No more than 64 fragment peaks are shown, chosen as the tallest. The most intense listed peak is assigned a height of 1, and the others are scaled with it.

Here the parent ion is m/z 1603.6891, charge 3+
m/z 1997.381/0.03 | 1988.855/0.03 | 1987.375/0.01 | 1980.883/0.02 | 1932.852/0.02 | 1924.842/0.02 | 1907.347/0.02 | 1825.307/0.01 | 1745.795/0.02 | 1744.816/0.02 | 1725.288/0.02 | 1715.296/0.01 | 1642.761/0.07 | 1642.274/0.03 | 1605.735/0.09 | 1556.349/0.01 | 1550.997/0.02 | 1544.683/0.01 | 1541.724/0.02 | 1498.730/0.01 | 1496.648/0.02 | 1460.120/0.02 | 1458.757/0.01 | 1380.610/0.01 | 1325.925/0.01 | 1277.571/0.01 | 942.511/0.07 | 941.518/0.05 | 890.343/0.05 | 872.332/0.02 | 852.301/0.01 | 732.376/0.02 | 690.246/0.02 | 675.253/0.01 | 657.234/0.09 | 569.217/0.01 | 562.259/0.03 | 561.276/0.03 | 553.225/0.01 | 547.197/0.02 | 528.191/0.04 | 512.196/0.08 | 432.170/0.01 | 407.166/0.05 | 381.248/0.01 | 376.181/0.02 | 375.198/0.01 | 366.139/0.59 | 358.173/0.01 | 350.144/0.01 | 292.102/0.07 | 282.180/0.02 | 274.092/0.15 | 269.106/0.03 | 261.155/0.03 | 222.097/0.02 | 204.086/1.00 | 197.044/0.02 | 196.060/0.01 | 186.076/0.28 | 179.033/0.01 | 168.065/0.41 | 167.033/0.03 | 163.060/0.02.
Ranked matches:
1. MHYDQSQPPYYNVTAMNVPIAVWNGGK plus an N-glycan near 1728 Da; its composition is open, taking the precursor as the M+1 isotope peak - 0.90
Peaks accounted for: oxonium HexNAc-2H2O = 168.065, oxonium HexNAc-H2O = 186.076, oxonium HexNAc = 204.086, y3 = 261.155, b2 = 269.106, PIA internal = 282.180, y4-NH3 = 358.173, oxonium HexHexNAc = 366.139, y4 = 375.198, VPIA internal = 381.248, b3 = 432.170, oxonium HexHexNAcFuc = 512.196, oxonium Hex2HexNAc = 528.191, b4 = 547.197, y5 = 561.276, b5 = 675.253, b7-H2O = 872.332, b7 = 890.343, y9 = 941.518, Y1++ = 1642.274, Y1+Fuc++ = 1715.296

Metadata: The protease used was trypsin. Fragmentation: HCD.